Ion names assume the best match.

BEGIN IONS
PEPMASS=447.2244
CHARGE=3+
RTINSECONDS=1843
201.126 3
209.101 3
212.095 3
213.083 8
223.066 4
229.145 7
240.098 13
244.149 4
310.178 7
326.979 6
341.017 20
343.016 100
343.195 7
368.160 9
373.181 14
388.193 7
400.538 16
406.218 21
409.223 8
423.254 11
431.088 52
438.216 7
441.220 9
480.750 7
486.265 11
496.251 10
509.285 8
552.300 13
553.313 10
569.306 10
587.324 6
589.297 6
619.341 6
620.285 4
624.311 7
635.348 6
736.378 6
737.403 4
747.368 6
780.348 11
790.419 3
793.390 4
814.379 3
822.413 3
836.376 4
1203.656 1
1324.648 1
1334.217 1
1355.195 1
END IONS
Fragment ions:
- y3, 409.223
- y4, 496.251
- y5, 624.311
- b3, 373.181
- b4, 486.265
- b5, 587.324
- y7-H2O, 836.376
- b5-H2O, 569.306
- p-H2O(3+), 441.220
Plausible peptides: {"RDTITEQSFSR": "99%"}
Modifications: none; Monoisotopic mass: 1338.6528 Da; Bonds covered: 6 of 10; Protein: Sex hormone-binding globulin (shbg, Q2WFI5); Organism: Oncorhynchus mykiss; Neutral mass: 1338.651 Da

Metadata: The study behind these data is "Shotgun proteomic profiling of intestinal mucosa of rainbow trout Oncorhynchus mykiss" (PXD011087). In terms of species, the sample is from Oncorhynchus mykiss. Sample conditions: material: posterior intestinal mucosa; treatment: Yersinia ruckeri biotype 1 (CSF007-82) bath exposure; time: 3 days post exposure; extract: FASP tryptic digest. The peptides come from proteins digested with trypsin. Data were collected on TripleTOF 5600.